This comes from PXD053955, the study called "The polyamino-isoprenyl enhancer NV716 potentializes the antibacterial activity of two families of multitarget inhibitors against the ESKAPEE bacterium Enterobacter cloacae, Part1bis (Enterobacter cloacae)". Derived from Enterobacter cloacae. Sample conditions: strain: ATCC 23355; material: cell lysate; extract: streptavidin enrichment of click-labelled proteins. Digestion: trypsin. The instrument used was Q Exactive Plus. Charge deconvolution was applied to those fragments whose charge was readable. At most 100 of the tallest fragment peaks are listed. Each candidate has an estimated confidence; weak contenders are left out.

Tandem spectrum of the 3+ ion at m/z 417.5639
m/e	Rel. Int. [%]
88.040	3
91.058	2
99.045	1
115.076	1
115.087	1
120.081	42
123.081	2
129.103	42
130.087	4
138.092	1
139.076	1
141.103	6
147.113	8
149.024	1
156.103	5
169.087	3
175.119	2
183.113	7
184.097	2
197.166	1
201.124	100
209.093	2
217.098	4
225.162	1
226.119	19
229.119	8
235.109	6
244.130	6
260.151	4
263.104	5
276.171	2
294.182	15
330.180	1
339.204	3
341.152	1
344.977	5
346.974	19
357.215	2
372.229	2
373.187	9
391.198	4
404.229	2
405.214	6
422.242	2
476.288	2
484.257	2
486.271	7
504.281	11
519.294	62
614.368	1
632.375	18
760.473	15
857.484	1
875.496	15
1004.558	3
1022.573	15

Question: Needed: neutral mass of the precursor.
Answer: 1249.670 Da [(m/z − 1.00728) × 3].

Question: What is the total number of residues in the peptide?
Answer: It contains 10 residues.

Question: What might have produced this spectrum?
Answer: DLFDKLPQFK
Estimated confidence: confident
Next best: -

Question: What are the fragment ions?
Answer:
- y1+, 147.11
- y2+, 294.18
- y3+, 422.24
- y4+, 519.29
- y4++, 260.15
- y5+, 632.38
- y6+, 760.47
- y7+, 875.50
- y8+, 1022.57
- b2+, 229.12
- y1-H2O+, 129.10
- y1-NH3+, 130.09
- y2-H2O+, 276.17
- y3-H2O+, 404.23
- y3-NH3+, 405.21
- y6-NH3++, 372.23
- y7-H2O+, 857.48
- y8-H2O+, 1004.56
- a1+, 88.04
- a2+, 201.12
- PQ internal, 226.12
- FD-CO internal, 235.11
- DK internal, 244.13
- FD internal, 263.10
- LPQ internal, 339.20
- DKL internal, 357.22
- PQF internal, 373.19
- FDK internal, 391.20
- LPQF internal, 486.27
- LFDK internal, 504.28
- imm(F), 120.08

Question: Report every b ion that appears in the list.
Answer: b2.

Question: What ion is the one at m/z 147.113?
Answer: m/z 147.113 is assigned as y1+, that is, the last residue (K), charge 1+.

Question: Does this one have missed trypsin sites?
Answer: The chain stayed uncut after K5, which makes 1.